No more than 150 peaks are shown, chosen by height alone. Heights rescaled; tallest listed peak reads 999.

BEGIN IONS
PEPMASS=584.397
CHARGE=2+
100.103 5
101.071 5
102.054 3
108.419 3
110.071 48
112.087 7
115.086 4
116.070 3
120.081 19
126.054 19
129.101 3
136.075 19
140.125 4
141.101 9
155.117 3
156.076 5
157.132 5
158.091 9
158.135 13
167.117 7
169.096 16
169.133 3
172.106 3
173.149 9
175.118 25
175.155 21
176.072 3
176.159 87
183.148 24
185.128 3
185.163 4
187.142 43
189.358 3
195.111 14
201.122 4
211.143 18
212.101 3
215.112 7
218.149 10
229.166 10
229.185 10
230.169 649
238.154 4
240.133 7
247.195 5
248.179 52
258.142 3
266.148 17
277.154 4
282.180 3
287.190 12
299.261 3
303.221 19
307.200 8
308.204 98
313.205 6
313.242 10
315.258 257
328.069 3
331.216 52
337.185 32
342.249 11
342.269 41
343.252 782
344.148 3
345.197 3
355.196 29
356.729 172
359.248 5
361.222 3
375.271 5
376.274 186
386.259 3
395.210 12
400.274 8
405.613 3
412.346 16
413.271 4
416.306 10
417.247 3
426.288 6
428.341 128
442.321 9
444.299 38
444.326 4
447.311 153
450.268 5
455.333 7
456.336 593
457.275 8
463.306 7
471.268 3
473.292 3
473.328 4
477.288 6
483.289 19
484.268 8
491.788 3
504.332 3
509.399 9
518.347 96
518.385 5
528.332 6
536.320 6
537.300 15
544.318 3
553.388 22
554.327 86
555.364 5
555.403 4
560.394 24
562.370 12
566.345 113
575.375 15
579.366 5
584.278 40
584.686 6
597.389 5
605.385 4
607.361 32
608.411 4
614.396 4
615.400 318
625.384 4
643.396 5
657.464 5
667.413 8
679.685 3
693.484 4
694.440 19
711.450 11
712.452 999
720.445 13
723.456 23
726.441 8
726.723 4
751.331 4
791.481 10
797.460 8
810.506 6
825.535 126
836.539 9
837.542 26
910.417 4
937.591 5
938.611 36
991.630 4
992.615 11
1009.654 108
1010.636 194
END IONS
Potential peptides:
1. [+229.1629]-LLPPAAK[+229.1629] (prob. 0.98)
Modifications: a TMT 6/10/11-plex tag on the N-terminus and a TMT 6/10/11-plex tag on K7
Intensity explained: 72%
Backbone bonds with an ion: 6 of 6
Taxon: Nematostella vectensis
Residues whose order the peaks leave open: none
Peak annotations:
| m/z | ion |
|---|---|
| 141.101 | int(PA-CO) |
| 167.117 | int(PP-CO) |
| 169.096 | int(PA) |
| 183.148 | int(LP-CO) |
| 195.111 | int(PP) |
| 211.143 | int(LP) |
| 230.169 | whole tag |
| 240.133 | int(PAA) |
| 266.148 | int(PPA) |
| 308.204 | y4 2+ |
| 315.258 | a1 |
| 337.185 | int(PPAA) |
| 343.252 | b1 |
| 356.729 | y5 2+ |
| 359.248 | y1-NH3 |
| 376.274 | y1 |
| 413.271 | y6 2+ |
| 428.341 | a2 |
| 447.311 | y2 |
| 456.336 | b2 |
| 518.347 | y3 |
| 553.388 | b3 |
| 597.389 | y4-H2O |
| 615.400 | y4 |
| 712.452 | y5 |
| 825.535 | y6 |

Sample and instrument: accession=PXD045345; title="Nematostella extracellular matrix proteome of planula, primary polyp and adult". Sample origin: Nematostella vectensis. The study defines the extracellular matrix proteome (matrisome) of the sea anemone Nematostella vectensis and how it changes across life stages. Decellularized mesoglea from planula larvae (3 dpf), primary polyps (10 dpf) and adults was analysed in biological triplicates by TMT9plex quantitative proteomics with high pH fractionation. Experimental condition: material: decellularized mesoglea (extracellular matrix). The digesting enzyme was trypsin. For these measurements the instrument was Q Exactive.